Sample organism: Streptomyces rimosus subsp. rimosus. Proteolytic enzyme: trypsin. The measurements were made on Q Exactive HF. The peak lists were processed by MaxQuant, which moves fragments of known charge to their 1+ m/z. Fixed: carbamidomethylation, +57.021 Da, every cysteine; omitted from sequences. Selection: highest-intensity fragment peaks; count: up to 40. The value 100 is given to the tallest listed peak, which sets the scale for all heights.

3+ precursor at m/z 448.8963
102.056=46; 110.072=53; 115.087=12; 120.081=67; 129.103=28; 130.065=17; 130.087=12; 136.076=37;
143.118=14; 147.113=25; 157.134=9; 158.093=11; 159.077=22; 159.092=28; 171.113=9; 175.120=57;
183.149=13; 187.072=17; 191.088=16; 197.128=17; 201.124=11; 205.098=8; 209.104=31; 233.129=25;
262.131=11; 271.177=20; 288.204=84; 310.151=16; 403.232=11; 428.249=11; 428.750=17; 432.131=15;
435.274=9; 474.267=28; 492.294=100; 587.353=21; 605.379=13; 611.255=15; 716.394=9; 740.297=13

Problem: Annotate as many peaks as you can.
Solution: y1 175.12 | y2 288.20 | y3 435.27 | y4 492.29 | y5 605.38 | b2 209.10 | b3 310.15 | b5 611.26 | b6 740.30 | y1-17 158.09 | y2-17 271.18 | internal-LG-28 143.12 | internal-LG 171.11 | internal-GF 205.10 | immonium E 102.06 | immonium H 110.07 | immonium F 120.08 | immonium W 159.09

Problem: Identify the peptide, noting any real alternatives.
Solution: AHTWDELGFLR
Est. probability: 99%

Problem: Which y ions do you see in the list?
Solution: y1, y2, y3, y4 and y5.